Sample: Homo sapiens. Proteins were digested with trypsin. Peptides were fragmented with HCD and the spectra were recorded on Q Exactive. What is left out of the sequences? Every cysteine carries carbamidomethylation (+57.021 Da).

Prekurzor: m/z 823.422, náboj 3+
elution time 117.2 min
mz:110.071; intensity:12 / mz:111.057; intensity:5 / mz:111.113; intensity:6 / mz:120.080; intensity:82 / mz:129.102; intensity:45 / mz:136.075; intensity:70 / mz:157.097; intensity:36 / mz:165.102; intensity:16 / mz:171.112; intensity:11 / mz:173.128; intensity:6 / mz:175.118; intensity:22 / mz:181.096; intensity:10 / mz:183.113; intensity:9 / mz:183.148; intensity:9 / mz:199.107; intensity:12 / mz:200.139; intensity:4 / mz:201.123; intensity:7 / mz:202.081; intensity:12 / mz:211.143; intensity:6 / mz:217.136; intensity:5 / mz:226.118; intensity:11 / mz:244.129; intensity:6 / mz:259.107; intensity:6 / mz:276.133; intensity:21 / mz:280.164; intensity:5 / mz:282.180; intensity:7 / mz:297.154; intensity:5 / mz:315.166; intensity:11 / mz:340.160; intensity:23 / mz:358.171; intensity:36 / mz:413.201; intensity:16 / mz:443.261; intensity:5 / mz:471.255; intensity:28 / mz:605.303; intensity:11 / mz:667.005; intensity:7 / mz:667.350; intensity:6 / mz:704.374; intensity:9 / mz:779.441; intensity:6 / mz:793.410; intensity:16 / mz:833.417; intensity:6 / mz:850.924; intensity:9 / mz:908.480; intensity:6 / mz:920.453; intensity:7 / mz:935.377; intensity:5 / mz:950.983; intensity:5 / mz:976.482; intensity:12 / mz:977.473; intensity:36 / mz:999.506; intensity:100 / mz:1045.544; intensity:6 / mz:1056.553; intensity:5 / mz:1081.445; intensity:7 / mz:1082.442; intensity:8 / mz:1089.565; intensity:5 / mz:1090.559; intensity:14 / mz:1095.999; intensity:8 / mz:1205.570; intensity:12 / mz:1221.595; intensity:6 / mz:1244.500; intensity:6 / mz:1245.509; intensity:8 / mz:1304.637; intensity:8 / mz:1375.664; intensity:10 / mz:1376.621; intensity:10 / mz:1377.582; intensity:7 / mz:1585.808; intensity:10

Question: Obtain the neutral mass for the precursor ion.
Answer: In daltons, 2467.244, from (m/z − 1.00728) × 3.

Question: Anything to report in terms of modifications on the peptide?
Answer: Yes. What should be reported: carbamylation on the N-terminus.

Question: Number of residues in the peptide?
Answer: 21 residues.

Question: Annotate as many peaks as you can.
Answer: 175.118 is y1 +R, 779.441 is y6, 908.480 is y7 +E, 1045.544 is y8 +H, 1205.570 is y9 +C, 1304.637 is y10 +V, 1375.664 is y11 +A, 1585.808 is y13 +PI, 793.410 is y13++, 850.924 is y14++ +D, 950.983 is y16++ +TV, 999.506 is y17++ +P, 157.097 is b1 +(carb)-L, 244.129 is b2 +S, 358.171 is b3 +N, 471.255 is b4 +L, 226.118 is b2-H2O, 340.160 is b3-H2O, 129.102 is a1, 443.261 is a4, 171.112 is internal AV, 173.128 is internal TV-CO, 181.096 is internal PT-H2O, 183.113 is internal TV-H2O, 183.148 is internal LP-CO, 199.107 is internal PT, 201.123 is internal TV, 202.081 is internal SN, 211.143 is internal LP, 282.180 is internal PIA, 297.154 is internal SNL-H2O, 315.166 is internal SNL, 413.201 is internal PTVD, 110.071 is imm H, 136.075 is imm Y

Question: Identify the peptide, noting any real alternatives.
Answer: (carb)-LSNLPTVDPIAVCHELYNTIR
Match confidence: probable

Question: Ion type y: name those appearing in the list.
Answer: y1, y6, y7, y8, y9, y10, y11, y13, y14, y16 and y17.